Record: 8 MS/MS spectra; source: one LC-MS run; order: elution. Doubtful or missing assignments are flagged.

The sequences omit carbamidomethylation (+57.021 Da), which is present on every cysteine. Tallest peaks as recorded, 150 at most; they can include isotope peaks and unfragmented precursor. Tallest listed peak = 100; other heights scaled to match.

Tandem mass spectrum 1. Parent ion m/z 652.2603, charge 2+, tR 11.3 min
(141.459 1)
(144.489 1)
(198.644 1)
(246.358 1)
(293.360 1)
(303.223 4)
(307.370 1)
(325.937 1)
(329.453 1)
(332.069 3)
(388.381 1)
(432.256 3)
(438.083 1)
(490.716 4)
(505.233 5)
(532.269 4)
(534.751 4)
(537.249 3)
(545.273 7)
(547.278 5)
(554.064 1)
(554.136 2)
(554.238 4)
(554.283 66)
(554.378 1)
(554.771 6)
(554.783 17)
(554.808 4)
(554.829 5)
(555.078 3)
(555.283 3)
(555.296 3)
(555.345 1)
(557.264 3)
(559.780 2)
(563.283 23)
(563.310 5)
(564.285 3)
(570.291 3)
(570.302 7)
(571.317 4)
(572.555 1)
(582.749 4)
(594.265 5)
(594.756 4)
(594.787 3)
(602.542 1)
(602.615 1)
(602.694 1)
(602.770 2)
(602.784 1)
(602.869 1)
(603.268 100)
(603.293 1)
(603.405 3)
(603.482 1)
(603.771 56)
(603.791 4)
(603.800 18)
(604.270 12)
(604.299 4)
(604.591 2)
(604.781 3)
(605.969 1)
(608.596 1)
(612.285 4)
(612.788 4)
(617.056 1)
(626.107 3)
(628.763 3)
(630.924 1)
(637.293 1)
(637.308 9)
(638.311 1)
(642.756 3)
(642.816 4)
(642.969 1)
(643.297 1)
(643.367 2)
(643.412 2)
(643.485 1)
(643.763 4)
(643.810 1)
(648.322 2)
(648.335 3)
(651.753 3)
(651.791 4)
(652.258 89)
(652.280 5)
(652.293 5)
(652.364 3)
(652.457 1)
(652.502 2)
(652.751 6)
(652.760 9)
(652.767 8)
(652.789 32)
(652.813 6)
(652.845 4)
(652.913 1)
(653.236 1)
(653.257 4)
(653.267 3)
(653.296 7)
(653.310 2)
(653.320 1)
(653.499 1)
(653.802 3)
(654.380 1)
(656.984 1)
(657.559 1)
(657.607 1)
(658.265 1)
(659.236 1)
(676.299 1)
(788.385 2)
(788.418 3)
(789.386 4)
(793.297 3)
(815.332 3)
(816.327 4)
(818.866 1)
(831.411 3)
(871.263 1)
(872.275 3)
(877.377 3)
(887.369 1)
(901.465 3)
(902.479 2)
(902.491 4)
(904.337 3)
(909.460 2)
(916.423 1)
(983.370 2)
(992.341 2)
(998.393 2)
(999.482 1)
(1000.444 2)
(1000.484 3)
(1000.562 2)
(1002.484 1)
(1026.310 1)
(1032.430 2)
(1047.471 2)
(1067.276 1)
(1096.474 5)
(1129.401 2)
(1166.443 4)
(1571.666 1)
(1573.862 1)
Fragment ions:
432.26  y3
547.28  y4
648.34  y5
815.33  y6
1166.44  y9
872.28  b7
1129.40  b9
788.39  y7-H3PO4
901.47  y8-H3PO4
534.75  y9-H3PO4^2
603.27  parent-H3PO4^2
652.26  parent^2
Candidate sequences: {"HS[Phospho]LAS[Phospho]TDEKR": 0.95}
Species: Homo sapiens

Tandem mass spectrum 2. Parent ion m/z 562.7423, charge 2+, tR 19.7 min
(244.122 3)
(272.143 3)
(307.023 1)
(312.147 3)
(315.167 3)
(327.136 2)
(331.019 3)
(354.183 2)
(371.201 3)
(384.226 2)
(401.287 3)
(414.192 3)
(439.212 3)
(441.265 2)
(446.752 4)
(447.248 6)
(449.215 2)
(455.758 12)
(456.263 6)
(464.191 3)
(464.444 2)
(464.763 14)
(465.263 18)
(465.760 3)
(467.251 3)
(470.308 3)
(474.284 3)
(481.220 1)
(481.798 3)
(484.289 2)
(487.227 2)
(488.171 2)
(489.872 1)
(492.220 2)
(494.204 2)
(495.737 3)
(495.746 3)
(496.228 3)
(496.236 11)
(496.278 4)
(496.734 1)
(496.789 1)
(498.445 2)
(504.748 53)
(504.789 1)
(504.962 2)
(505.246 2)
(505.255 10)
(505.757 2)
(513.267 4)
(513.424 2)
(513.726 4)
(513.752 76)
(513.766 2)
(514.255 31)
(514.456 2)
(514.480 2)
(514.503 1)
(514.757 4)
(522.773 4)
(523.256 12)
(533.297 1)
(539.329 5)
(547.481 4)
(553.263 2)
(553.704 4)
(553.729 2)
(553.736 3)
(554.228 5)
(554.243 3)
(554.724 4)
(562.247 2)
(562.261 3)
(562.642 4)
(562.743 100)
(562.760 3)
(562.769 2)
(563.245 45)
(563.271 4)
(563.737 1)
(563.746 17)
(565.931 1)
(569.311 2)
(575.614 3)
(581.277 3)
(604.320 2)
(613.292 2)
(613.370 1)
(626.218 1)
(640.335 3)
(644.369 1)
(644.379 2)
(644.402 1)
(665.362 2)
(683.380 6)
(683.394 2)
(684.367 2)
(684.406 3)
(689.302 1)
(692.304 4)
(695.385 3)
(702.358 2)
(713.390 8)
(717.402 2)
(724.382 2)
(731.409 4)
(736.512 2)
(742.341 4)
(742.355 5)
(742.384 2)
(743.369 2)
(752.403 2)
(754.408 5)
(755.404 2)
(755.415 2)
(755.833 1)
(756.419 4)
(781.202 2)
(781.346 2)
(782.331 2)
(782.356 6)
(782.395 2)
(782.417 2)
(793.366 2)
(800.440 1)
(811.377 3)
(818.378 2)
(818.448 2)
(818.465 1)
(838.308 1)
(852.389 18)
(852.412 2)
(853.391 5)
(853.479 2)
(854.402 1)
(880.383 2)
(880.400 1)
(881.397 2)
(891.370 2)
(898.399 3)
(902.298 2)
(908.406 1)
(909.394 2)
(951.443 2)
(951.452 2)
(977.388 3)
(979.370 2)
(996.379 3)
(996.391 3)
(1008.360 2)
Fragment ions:
401.29  y3
742.36  y6
996.38  y8
470.31  y4-H3PO4
644.38  y6-H3PO4
731.41  y7-H3PO4
811.38  y7-H2O
898.40  y8-H3PO4
979.37  y8-NH3
626.22  b6-H3PO4
852.39  b8-H3PO4
513.75  parent-H3PO4^2
553.74  parent-H2O^2
554.23  parent-NH3^2
562.74  parent^2
514.26  parent-H3PO4^2 isotope
554.24  parent-H2O^2 isotope
554.72  parent-NH3^2 isotope
563.25  parent^2 isotope
563.75  parent^2 2nd isotope
853.39  b8-H3PO4 isotope
Candidate sequences: {"KS[Phospho]SSSS[Phospho]LLR": 0.65, "KS[Phospho]SSS[Phospho]SLLR": 0.15, "KS[Phospho]SS[Phospho]SSLLR": 0.05, "KSS[Phospho]SSS[Phospho]LLR": 0.05}
The site of the modification is ambiguous.
Species: Homo sapiens

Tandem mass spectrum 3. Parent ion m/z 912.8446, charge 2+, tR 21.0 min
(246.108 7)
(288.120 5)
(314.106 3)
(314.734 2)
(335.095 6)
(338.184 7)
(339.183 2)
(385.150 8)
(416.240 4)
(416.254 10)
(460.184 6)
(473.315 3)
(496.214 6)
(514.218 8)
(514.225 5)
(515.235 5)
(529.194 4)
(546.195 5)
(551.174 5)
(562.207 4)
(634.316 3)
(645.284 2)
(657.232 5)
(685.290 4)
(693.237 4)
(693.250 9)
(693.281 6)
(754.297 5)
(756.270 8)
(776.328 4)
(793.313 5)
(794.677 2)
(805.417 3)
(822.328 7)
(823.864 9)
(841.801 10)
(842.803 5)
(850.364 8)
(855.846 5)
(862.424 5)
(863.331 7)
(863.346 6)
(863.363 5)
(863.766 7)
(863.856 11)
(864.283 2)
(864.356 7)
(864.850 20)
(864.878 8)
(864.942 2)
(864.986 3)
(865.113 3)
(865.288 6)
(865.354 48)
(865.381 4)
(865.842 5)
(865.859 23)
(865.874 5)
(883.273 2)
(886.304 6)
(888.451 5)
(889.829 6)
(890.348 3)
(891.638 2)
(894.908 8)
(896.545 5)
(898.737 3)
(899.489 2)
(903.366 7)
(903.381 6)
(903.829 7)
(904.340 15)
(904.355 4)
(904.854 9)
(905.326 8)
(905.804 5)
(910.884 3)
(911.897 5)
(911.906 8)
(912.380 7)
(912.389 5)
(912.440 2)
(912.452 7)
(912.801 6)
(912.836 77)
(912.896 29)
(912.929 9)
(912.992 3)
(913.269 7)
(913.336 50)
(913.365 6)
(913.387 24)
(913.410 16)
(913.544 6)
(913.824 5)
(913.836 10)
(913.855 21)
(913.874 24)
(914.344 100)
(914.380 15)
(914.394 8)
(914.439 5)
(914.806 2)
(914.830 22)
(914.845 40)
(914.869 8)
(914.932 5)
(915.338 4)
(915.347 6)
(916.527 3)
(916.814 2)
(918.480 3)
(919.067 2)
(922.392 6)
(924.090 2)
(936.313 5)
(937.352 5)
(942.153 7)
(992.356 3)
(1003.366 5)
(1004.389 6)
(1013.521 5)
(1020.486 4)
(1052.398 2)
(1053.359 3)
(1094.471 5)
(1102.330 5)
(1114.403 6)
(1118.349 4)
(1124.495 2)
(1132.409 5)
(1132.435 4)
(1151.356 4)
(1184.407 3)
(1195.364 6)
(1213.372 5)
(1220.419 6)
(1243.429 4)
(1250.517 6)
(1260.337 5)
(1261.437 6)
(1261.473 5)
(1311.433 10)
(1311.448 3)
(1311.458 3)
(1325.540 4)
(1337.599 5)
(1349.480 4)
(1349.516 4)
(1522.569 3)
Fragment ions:
314.11  y2
514.23  y4
1003.37  y8
1132.44  y9
1261.47  y10
1522.57  y13
841.80  y14^2
693.25  b7
1311.45  b12
416.25  y4-H3PO4
496.21  y4-H2O
1114.40  y9-H2O
1250.52  y11-H3PO4
546.20  b6-H2O
863.86  parent-H3PO4^2
903.83  parent-H2O^2
904.34  parent-NH3^2
912.84  parent^2
864.36  parent-H3PO4^2 isotope
Candidate sequences: {"AACSSSEEDDCVSLS[Phospho]K": 0.85, "AACSSSEEDDCVS[Phospho]LSK": 0.05}
The site of the modification is ambiguous.
Species: Homo sapiens

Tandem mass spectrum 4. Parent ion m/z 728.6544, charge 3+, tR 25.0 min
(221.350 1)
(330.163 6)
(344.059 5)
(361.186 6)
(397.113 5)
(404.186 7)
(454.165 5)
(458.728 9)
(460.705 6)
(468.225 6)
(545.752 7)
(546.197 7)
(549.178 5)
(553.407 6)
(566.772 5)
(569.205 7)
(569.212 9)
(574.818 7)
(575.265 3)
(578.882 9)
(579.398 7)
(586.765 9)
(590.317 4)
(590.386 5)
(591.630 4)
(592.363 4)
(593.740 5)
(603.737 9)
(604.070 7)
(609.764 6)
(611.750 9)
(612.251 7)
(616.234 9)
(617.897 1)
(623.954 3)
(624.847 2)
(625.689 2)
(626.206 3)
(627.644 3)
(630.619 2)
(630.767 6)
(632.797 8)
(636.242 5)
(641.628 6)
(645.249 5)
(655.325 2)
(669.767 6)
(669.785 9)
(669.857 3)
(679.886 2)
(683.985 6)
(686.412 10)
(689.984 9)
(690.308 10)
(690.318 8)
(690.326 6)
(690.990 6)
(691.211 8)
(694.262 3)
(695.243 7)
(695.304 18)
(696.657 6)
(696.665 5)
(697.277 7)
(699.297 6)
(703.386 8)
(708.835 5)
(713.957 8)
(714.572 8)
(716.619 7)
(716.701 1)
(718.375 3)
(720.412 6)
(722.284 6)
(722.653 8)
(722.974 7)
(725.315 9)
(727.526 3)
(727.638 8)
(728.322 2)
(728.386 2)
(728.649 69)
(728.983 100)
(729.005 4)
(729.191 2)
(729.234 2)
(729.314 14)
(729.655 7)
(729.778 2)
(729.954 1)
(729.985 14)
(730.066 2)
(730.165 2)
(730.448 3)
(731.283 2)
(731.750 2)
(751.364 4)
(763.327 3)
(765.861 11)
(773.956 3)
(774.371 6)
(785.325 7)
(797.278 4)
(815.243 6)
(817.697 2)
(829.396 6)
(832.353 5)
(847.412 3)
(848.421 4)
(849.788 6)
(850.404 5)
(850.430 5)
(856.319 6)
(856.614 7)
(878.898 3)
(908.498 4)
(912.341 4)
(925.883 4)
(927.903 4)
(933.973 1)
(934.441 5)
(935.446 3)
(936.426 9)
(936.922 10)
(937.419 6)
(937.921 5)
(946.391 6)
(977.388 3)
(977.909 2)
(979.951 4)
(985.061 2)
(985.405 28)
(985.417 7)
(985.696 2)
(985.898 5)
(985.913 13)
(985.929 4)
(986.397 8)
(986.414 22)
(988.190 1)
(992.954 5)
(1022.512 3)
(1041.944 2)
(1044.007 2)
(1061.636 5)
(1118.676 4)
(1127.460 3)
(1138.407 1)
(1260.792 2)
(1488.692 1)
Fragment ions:
590.32  y5
718.38  y6
847.41  y7
934.44  y8
927.90  y16^2
985.41  y17^2
1041.94  y18^2
330.16  b3
575.27  b6
569.21  b10^2
829.40  y7-H2O
458.73  y8-H2O^2
832.35  y14-NH3^2
878.90  y16-H3PO4^2
936.43  y17-H3PO4^2
992.95  y18-H3PO4^2
946.39  b17-H2O^2
722.65  parent-H2O^3
722.97  parent-NH3^3
728.65  parent^3
728.98  parent^3 isotope
935.45  y8 isotope
936.92  y17-H3PO4^2 isotope
937.42  y17-H3PO4^2 2nd isotope
937.92  y17-H3PO4^2 3rd isotope
985.90  y17^2 isotope
986.40  y17^2 2nd isotope
Candidate sequences: {"TLDSSAEDHT[Phospho]LSEQDSIQK": 0.80, "TLDSSAEDHTLS[Phospho]EQDSIQK": 0.10}
The site of the modification is ambiguous.
Species: Homo sapiens

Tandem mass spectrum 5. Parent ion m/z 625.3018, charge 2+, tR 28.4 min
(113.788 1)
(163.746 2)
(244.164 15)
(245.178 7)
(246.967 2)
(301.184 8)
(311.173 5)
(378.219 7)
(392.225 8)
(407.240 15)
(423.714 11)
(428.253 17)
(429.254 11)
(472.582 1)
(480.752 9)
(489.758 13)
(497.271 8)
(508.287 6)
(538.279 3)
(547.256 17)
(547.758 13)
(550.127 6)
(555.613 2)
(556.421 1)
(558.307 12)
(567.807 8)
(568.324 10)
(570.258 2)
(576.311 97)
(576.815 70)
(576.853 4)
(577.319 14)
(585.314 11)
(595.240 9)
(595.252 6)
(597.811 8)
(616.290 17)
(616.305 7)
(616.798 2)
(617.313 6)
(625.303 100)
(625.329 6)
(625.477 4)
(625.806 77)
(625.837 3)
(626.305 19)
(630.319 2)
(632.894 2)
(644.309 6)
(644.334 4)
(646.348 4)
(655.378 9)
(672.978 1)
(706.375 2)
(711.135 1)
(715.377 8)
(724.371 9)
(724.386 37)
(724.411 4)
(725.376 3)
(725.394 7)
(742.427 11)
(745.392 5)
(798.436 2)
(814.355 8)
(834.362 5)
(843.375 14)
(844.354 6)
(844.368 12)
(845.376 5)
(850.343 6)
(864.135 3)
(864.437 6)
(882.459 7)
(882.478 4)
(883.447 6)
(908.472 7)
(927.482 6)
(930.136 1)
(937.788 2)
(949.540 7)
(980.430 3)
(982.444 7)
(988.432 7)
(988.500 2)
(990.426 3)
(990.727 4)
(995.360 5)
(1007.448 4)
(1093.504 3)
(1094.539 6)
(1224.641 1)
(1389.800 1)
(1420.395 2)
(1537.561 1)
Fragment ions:
244.16  y2
428.25  y4
595.25  y5
843.38  y7
980.43  y8
1093.50  y9
547.26  y9^2
407.24  b4
508.29  b5
497.27  y5-H3PO4
644.33  y6-H3PO4
745.39  y7-H3PO4
882.46  y8-H3PO4
724.37  b7-H3PO4
908.47  b9-H3PO4
988.43  b9-H2O
576.31  parent-H3PO4^2
616.29  parent-H2O^2
625.30  parent^2
547.76  y9^2 isotope
576.82  parent-H3PO4^2 isotope
577.32  parent-H3PO4^2 2nd isotope
625.81  parent^2 isotope
626.31  parent^2 2nd isotope
725.38  b7-H3PO4 isotope
Candidate sequences: {"GVLHTFS[Phospho]PSPK": 0.98}
Species: Homo sapiens

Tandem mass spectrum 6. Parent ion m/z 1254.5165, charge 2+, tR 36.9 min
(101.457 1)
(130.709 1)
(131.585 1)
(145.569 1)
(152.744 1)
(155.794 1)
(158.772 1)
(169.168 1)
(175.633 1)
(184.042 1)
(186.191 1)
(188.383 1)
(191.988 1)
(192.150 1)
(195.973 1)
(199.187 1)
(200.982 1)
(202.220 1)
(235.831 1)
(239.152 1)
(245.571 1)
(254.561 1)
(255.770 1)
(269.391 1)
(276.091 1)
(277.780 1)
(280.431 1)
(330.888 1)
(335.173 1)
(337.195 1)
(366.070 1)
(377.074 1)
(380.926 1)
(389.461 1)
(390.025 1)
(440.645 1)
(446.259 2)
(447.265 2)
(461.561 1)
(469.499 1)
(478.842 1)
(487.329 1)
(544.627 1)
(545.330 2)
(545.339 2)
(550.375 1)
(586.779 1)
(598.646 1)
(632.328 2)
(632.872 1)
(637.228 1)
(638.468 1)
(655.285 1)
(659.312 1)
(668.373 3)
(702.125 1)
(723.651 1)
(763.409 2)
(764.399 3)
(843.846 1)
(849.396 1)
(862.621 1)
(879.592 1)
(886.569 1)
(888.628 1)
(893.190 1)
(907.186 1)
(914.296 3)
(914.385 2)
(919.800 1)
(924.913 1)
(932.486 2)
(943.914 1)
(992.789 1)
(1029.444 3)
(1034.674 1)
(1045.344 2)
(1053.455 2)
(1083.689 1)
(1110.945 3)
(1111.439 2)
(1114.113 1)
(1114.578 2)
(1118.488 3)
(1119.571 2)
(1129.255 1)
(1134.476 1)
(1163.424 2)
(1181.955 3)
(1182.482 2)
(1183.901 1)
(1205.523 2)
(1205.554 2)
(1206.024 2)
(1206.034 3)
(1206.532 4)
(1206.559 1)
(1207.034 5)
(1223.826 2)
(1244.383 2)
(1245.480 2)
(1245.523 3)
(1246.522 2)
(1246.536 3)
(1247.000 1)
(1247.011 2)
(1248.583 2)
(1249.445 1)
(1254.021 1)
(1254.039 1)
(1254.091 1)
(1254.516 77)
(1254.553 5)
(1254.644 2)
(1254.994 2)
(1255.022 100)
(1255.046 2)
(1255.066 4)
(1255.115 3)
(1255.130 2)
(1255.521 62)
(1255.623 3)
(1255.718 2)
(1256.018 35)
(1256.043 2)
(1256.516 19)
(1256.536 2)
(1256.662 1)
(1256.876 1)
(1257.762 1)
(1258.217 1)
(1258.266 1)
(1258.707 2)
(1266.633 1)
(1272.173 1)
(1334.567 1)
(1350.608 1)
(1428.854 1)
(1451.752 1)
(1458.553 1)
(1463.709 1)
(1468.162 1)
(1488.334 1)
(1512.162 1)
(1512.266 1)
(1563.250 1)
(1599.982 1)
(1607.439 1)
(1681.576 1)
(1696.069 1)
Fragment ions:
446.26  y4
545.33  y5
763.41  y7
1119.57  y10
1463.71  y13
1045.34  b9
1118.49  y20-H2O^2
1163.42  b11-H3PO4
1244.38  b11-NH3
1205.52  parent-H3PO4^2
1245.52  parent-H2O^2
1254.52  parent^2
1206.02  parent-H3PO4^2 isotope
1206.03  parent-H3PO4^2 isotope
1206.53  parent-H3PO4^2 2nd isotope
1207.03  parent-H3PO4^2 3rd isotope
Candidate sequences: {"S[Phospho]SLSNCNSDSEQENISMVEGLK": 0.60, "SSLS[Phospho]NCNSDSEQENISMVEGLK": 0.10, "SSLSNCNS[Phospho]DSEQENISMVEGLK": 0.10}
The site of the modification is ambiguous.
Species: Homo sapiens

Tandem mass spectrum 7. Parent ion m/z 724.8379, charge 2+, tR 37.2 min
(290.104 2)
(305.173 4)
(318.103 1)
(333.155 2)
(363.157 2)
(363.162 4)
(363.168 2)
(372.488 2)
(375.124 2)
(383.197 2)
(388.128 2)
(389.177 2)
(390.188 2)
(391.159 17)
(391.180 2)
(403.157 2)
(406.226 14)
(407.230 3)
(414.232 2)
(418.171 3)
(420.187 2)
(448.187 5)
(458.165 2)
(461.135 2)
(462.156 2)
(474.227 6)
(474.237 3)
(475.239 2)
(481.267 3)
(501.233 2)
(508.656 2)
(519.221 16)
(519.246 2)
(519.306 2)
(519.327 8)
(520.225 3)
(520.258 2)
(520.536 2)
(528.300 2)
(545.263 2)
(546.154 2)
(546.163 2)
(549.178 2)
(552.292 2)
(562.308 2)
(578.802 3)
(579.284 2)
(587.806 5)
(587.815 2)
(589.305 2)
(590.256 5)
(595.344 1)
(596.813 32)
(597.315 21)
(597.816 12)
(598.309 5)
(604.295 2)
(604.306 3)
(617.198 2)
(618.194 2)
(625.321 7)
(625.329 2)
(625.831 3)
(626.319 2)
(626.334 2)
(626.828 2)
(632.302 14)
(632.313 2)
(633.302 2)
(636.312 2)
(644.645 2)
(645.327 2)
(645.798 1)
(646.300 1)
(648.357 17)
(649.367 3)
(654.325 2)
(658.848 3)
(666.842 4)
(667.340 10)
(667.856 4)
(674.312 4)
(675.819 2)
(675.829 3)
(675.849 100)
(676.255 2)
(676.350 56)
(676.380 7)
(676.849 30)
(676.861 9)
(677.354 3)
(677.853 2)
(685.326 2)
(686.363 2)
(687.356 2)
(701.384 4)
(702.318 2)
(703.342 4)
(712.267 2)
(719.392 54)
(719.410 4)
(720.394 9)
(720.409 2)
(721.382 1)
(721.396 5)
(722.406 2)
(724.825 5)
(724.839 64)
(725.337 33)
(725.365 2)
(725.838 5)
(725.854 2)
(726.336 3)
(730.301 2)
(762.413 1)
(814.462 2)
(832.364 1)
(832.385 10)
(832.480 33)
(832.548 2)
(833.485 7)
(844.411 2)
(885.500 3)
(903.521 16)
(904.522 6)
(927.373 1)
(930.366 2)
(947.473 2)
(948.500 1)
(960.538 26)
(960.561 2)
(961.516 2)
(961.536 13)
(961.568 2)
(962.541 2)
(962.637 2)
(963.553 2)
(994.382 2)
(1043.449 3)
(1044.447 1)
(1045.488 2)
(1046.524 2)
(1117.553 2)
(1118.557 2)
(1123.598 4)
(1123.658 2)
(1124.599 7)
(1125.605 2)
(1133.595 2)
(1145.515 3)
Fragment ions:
406.23  y4
519.31  y5
648.36  y6
719.39  y7
832.48  y8
903.52  y9
960.54  y10
1123.60  y11
562.31  y11^2
645.80  y12^2
674.31  y13^2
546.16  b5
617.20  b6
930.37  b9
1043.45  b10
701.38  y7-H2O
814.46  y8-H2O
885.50  y9-H2O
596.81  y12-H3PO4^2
625.32  y13-H3PO4^2
391.16  b4-H3PO4
448.19  b5-H3PO4
519.22  b6-H3PO4
632.30  b7-H3PO4
712.27  b7-H2O
703.34  b8-H3PO4
832.39  b9-H3PO4
1046.52  b11-H3PO4
1117.55  b12-H3PO4
675.85  parent-H3PO4^2
724.84  parent^2
407.23  y4 isotope
597.32  y12-H3PO4^2 isotope
597.82  y12-H3PO4^2 2nd isotope
633.30  b7-H3PO4 isotope
646.30  y12^2 isotope
676.35  parent-H3PO4^2 isotope
676.85  parent-H3PO4^2 2nd isotope
677.35  parent-H3PO4^2 3rd isotope
720.39  y7 isotope
721.40  y7 2nd isotope
722.41  y7 3rd isotope
725.34  parent^2 isotope
725.84  parent^2 2nd isotope
726.34  parent^2 3rd isotope
833.49  y8 isotope
904.52  y9 isotope
961.54  y10 isotope
962.54  y10 2nd isotope
1044.45  b10 isotope
1118.56  b12-H3PO4 isotope
Candidate sequences: {"TGS[Phospho]YGALAEITASK": 0.95, "T[Phospho]GSYGALAEITASK": 0.05}
The site of the modification is ambiguous.
Species: Homo sapiens

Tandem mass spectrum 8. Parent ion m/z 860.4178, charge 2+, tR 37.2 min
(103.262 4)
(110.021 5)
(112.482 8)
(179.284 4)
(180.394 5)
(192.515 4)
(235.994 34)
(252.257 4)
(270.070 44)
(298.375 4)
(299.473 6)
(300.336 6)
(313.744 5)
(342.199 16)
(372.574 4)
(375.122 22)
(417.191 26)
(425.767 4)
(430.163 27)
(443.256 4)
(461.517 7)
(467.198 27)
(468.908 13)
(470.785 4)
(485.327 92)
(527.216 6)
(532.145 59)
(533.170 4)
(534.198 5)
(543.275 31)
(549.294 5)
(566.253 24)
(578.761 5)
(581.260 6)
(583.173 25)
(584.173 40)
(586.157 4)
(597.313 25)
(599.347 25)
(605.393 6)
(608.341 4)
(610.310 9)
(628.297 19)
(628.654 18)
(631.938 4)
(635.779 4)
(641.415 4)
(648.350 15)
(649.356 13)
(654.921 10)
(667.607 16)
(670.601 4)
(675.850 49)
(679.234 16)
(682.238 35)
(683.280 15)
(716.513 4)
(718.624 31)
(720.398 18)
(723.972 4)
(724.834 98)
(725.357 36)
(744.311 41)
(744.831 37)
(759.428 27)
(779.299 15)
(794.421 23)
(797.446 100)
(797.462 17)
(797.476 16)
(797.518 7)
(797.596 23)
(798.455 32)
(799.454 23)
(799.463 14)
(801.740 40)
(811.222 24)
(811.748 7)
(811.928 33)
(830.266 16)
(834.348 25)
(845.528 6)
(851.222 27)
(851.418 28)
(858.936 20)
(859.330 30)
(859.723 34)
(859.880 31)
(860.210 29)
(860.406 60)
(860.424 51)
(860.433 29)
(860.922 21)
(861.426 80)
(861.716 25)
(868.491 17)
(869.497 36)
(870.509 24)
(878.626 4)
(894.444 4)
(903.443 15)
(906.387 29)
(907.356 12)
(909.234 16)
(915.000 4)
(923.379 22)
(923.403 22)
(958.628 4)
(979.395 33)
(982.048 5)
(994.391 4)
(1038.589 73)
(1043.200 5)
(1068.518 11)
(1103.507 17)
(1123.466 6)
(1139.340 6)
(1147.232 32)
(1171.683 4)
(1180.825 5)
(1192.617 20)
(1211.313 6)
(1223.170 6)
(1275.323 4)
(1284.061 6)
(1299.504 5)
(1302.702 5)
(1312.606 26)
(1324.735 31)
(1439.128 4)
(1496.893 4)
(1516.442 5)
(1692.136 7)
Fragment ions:
599.35  y5
797.45  y7
868.49  y8
1038.59  y10
583.17  b5
682.24  b6
923.38  b9
851.42  parent-H2O^2
Candidate sequences: {"QT[Phospho]SGEVGLAPTDPVLR": 0.50, "QTS[Phospho]GEVGLAPTDPVLR": 0.40}
The site of the modification is ambiguous.
Species: Homo sapiens

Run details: The sample was prepared from Homo sapiens. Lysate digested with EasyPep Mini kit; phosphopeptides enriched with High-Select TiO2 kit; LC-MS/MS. Proteins were cut into peptides with trypsin.